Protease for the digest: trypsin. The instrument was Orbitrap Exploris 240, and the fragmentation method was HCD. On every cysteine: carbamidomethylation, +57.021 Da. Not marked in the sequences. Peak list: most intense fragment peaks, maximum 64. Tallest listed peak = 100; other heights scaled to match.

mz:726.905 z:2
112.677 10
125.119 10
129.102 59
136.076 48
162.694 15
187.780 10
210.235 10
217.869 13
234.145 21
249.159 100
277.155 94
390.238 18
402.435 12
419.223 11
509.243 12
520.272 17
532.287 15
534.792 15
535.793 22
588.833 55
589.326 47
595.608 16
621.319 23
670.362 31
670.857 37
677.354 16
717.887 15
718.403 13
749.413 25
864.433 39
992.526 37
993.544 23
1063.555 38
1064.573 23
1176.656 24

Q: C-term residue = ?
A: Lysine [K].

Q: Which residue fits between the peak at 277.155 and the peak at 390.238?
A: Observed difference: 113.083. Matching residue: leucine or isoleucine (L/I). Residue mass: 113.084.

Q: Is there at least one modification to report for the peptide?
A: Nope.

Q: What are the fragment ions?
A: 234.145 = y2; 419.223 = y4; 520.272 = y5; 621.319 = y6; 749.413 = y7; 864.433 = y8; 992.526 = y9; 532.287 = y10(2+); 1176.656 = y11; 588.833 = y11(2+); 670.362 = y12(2+); 277.155 = b2; 390.238 = b3; 129.102 = y1-H2O; 249.159 = a2; 136.076 = Y immonium

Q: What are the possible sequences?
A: IYLAKDKTTGQSK
Probability: 99%

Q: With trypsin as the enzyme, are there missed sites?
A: Yes; the enzyme missed 2, after K5 and K7.

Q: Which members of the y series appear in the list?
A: y2, y4, y5, y6, y7, y8, y9, y10, y11 and y12.